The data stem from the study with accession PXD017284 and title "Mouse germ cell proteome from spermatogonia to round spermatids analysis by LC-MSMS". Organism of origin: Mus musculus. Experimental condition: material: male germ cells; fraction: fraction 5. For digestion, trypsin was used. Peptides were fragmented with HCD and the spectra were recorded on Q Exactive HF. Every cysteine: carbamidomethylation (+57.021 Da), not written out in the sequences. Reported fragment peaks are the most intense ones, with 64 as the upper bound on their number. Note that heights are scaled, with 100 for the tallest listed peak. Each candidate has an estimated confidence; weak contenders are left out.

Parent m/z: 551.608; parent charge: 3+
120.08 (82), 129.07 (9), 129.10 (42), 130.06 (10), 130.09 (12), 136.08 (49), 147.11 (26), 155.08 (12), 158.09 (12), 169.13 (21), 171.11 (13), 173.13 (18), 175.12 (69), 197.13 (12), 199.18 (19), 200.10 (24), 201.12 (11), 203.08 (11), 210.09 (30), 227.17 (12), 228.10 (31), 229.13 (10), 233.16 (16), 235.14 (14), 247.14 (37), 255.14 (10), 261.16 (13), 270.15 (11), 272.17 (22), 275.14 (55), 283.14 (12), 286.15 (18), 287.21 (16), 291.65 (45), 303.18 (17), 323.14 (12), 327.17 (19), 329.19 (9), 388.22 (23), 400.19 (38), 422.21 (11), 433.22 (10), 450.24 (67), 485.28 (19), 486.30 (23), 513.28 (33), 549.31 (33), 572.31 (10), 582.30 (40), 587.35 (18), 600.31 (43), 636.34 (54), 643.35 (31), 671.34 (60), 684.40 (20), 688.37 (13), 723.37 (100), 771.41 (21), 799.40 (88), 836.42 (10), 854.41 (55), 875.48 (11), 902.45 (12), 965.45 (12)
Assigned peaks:
- Imm-F, 120.08
- y(1)-NH3, 158.09
- internal-LS-CO, 173.13
- y(1), 175.12
- internal-AQ, 200.10
- internal-LS, 201.12
- internal-VF, 247.14
- b(2), 286.15
- b(5)-H2O 2+, 291.65
- y(2), 303.18
- b(6)-H2O 2+, 327.17
- b(3), 400.19
- y(3)-NH3, 433.22
- y(3), 450.24
- a(4), 485.28
- b(4), 513.28
- y(4), 549.31
- a(5), 572.31
- b(5)-H2O, 582.30
- b(5), 600.31
- y(5), 636.34
- a(6), 643.35
- b(6), 671.34
- y(6), 723.37
- a(7), 771.41
- b(7), 799.40
- y(7), 854.41
- y(8)-NH3, 965.45
Possible identities:
#1 RENLSAQMSSVFQR 0.99
Elemental formula: C68H113N23O23S
Monoisotopic mass: 1651.8100 Da
Explained intensity: 62%
Bonds covered: 12 of 13
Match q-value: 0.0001
Source protein: Exportin-4 (Xpo4, Q9ESJ0)
Location: 212-225
Taxon: Mus musculus
Observed mass: 1651.802 Da
Order not fixed by the main ion series: R1-E2